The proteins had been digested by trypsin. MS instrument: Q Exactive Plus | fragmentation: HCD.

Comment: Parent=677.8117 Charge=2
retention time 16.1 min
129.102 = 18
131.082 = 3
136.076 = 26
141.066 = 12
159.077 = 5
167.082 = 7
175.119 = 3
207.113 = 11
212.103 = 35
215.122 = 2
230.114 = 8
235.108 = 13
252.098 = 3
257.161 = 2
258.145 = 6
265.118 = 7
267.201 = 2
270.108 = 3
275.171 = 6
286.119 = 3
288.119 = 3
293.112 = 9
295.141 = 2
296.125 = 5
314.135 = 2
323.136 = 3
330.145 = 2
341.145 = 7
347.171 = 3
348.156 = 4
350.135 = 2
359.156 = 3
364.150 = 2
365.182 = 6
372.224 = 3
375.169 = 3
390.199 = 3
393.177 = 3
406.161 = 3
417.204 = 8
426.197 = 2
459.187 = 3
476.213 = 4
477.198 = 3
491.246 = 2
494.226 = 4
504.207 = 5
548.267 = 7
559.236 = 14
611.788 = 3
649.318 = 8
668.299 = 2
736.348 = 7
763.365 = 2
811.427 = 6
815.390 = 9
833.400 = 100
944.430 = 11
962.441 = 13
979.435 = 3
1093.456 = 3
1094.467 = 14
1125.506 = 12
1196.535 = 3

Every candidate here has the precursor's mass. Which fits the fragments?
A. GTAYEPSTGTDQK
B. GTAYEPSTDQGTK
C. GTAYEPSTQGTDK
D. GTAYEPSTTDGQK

Final answer: A, GTAYEPSTGTDQK.

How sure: confident
Peaks accounted for:
275.171  y2
390.199  y3
491.246  y4
548.267  y5
649.318  y6
736.348  y7
833.400  y8
417.204  y8^2
962.441  y9
1125.506  y10
1196.535  y11
159.077  b2
230.114  b3
393.177  b4
129.102  y1-H2O
257.161  y2-H2O
258.145  y2-NH3
815.390  y8-H2O
944.430  y9-H2O
141.066  b2-H2O
212.103  b3-H2O
375.169  b4-H2O
504.207  b5-H2O
131.082  a2
365.182  a4
207.113  int AY-CO
235.108  int AY
265.118  int YE-CO
293.112  int YE
296.125  int EPS-H2O
314.135  int EPS
364.150  int AYE
477.198  int YEPS
559.236  int PSTGTD
136.076  imm(Y)